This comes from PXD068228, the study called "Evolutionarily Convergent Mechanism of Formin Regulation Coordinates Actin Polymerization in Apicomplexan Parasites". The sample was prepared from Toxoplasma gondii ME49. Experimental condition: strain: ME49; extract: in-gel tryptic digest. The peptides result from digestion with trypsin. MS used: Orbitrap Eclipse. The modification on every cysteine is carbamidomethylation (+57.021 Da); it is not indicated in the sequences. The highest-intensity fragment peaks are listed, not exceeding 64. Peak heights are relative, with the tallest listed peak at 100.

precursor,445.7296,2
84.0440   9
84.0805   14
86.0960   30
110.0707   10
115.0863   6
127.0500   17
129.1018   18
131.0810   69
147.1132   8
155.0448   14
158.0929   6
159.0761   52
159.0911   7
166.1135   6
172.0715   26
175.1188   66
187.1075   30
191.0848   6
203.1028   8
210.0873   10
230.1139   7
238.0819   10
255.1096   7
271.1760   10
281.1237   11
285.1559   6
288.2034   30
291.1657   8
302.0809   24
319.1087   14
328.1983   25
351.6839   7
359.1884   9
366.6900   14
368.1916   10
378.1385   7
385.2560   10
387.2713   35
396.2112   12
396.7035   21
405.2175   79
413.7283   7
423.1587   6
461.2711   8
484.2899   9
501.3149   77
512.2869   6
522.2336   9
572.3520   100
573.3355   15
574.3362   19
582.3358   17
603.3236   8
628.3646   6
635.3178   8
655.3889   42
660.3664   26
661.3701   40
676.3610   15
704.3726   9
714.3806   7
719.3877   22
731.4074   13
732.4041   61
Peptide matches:
1. GNM(+15.99)ANVIR (prob. 0.99)
PTMs: oxidation on M3 | Calculated mass: 889.4440 Da | Mass error: +0.7 ppm | Bond coverage: 6 of 7 | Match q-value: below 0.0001 | Species: Toxoplasma gondii | Measured neutral mass: 889.445 Da | Stretches of unproven order: G1-N2
Fragment ions: Imm-L/I at 86.10 | b2-NH3 at 155.04 | y1-NH3 at 158.09 | b2 at 172.07 | y1 at 175.12 | b3-CH4SO at 255.11 | y2-NH3 at 271.18 | int(ANV) at 285.16 | y2 at 288.20 | b3-NH3 at 302.08 | b3 at 319.11 | y6-NH3 2+ at 351.68 | y3 at 387.27 | precursor-CH4SO 2+ at 413.73 | y4-NH3 at 484.29 | y4 at 501.31 | y5 at 572.35 | y6-CH4SO at 655.39 | y6 at 719.39